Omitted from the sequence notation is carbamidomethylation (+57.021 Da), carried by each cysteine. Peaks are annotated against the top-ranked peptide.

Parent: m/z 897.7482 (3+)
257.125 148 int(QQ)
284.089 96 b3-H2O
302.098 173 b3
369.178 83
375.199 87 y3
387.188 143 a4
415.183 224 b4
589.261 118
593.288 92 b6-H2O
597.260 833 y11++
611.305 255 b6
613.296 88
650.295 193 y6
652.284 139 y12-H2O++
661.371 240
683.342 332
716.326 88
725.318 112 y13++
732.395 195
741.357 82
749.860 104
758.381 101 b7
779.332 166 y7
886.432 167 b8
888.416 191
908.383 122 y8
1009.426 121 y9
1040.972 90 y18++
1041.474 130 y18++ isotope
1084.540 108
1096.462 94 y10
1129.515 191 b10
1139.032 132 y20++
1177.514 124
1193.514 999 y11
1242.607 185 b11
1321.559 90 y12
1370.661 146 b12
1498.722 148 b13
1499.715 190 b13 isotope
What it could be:
- EGDLPVFQDQIQQPSTEEGAM(+15.99)AER (99%)
Mods: oxidation on M21
Chemical formula: C112H175N31O44S
Matched intensity: 76%
Species: Homo sapiens
Order not shown by the fragments: E1-D3, P5-V6, D9-Q10, G19-M21, A22-R24

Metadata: Organism of origin: Homo sapiens. enzyme=trypsin. Frag. method: HCD.